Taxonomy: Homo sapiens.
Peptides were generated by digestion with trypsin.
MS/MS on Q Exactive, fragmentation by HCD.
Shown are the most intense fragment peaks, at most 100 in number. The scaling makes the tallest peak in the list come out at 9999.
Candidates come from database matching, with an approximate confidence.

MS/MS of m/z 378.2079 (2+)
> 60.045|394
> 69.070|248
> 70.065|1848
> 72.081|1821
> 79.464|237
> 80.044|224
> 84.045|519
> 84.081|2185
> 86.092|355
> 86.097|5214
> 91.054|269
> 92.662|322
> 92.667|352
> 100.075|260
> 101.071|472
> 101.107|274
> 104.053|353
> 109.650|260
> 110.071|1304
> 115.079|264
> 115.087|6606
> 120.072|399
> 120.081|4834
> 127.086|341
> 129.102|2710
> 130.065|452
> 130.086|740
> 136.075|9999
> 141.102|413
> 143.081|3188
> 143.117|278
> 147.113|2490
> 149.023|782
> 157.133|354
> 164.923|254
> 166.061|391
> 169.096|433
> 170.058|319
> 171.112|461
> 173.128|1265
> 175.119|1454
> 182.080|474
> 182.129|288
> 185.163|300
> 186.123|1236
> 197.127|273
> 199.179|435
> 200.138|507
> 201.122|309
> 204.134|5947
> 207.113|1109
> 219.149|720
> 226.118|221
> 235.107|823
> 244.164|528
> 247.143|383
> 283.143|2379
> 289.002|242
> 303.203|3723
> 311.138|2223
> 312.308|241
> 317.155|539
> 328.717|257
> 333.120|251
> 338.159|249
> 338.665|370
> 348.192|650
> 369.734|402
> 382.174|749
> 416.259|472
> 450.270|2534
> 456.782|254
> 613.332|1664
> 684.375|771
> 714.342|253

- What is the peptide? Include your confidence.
  AAYFVGK - very high, 99%

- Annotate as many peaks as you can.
  y1 = 147.113, y2 = 204.134, y3 = 303.203, y4 = 450.270, y5 = 613.332, y6 = 684.375, b2 = 143.081, y1-H2O = 129.102, y1-NH3 = 130.086, y2-H2O = 186.123, a2 = 115.087, internal-AY-CO = 207.113, internal-FV-CO = 219.149, internal-AY = 235.107, internal-FV = 247.143, internal-YF-CO = 283.143, internal-YF = 311.138, internal-AYF = 382.174, Imm-V = 72.081, Imm-K-NH3 = 84.081, Imm-K = 101.107, Imm-F = 120.081, Imm-Y = 136.075

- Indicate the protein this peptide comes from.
  Serpin B5 (SERPINB5, P36952), residues 164 to 170.

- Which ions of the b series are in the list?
  b2.

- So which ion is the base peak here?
  At m/z 136.075 the ion is Imm-Y, which denotes the immonium ion of tyrosine.

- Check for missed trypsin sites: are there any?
  No site was missed.